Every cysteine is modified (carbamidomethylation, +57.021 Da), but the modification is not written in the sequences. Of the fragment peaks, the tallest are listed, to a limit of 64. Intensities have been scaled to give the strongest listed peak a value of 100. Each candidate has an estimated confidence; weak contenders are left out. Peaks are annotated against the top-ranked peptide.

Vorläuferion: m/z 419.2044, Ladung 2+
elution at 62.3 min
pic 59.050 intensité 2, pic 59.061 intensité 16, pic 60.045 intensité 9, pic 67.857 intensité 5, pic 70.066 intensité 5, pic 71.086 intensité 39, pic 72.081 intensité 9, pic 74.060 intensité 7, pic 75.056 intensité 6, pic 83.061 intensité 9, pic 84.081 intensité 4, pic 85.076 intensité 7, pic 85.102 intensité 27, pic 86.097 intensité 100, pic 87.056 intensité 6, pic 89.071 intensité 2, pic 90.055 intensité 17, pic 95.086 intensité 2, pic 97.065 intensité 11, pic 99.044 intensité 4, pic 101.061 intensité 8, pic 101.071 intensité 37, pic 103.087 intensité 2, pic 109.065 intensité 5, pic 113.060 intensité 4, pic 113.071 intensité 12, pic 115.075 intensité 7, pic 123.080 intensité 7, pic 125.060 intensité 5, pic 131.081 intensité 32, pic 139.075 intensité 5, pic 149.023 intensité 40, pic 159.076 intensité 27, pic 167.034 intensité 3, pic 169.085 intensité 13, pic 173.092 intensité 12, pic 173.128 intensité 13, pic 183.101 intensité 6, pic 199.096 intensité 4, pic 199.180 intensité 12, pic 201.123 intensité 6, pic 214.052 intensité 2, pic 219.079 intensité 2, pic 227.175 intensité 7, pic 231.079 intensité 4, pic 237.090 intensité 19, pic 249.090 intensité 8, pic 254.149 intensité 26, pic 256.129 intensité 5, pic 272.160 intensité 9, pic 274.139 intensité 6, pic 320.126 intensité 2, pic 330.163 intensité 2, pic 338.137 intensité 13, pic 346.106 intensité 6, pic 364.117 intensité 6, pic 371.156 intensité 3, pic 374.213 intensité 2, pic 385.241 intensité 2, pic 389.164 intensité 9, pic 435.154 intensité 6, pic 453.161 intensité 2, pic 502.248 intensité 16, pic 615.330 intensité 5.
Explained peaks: 60.05 [imm. S]; 74.06 [imm. T]; 86.10 [imm. L/I]; 90.06 [y(1)]; 131.08 [a(2)]; 159.08 [b(2)]; 173.09 [y(2)-CH4SO]; 219.08 [y(2)-H2O]; 237.09 [y(2)]; 254.15 [b(3)-H2O]; 272.16 [b(3)]; 274.14 [y(3)-CH4SO]; 320.13 [y(3)-H2O]; 330.16 [internal IDT]; 338.14 [y(3)]; 346.11 [internal DTM(+15.99)-H2O]; 364.12 [internal DTM(+15.99)]; 385.24 [b(4)]; 389.16 [y(4)-CH4SO]; 435.15 [y(4)-H2O]; 453.16 [y(4)]; 502.25 [y(5)-CH4SO]; 615.33 [y(6)-CH4SO]
What it could be:
#1 ASLIDTM(+15.99)A | 0.99
Monoisotopic mass: 836.3950 Da
Error: -0.9 ppm
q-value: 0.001
Protein: Eukaryotic translation initiation factor 6 (EIF6, A8HUE0)
Position in protein: 238-245
Order taken from the database: A1-S2

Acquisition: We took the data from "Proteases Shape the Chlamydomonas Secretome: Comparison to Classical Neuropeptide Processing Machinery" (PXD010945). Material from Chlamydomonas reinhardtii was analysed. Conditions of this sample: material: soluble secretome of mating gametes; extract: SDS-PAGE gel slice, tryptic digest. Proteins were subjected to digestion with trypsin. Instrument = Orbitrap Fusion.